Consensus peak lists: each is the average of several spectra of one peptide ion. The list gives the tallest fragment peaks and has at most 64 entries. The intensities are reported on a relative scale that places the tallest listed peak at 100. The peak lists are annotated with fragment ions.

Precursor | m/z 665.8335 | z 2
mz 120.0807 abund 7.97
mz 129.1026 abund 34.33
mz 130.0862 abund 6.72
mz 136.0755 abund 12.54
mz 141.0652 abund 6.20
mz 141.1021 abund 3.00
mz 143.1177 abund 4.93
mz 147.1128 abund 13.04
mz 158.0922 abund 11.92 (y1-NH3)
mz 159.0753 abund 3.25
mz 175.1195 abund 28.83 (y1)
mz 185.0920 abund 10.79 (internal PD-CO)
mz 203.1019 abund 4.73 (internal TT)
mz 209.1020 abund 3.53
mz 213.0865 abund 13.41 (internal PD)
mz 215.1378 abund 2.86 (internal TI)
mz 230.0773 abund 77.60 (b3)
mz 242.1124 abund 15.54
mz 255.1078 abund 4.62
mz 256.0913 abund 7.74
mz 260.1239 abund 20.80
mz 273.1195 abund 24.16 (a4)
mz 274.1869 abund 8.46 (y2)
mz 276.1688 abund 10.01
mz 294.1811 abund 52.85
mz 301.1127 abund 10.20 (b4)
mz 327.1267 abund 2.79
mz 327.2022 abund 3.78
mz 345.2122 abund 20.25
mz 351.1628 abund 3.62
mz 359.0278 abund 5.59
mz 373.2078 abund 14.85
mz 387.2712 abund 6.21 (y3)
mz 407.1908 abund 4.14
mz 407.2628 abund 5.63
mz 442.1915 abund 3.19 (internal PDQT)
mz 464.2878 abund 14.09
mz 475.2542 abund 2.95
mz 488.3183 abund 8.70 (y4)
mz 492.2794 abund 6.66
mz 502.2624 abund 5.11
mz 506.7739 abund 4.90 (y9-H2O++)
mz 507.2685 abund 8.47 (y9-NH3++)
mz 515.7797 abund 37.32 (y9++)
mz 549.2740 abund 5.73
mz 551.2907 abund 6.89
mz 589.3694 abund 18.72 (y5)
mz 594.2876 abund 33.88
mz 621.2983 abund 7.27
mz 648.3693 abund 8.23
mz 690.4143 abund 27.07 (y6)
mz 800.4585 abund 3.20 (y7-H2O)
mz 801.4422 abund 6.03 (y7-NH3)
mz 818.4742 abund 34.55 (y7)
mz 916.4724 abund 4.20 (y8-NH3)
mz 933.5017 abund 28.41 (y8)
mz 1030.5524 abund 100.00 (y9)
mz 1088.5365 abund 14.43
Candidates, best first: {"GGDAPDQTTTIVR": "near certain"}
Elemental formula: C54H91N17O22; Intensity explained: 56%; Protein: Phosphate acetyltransferase (pta, P0A9M8); Taxon: Escherichia coli; Order not shown by the fragments: G1-D3

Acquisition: Organism of origin: Escherichia coli. The experiment used HCD for fragmentation.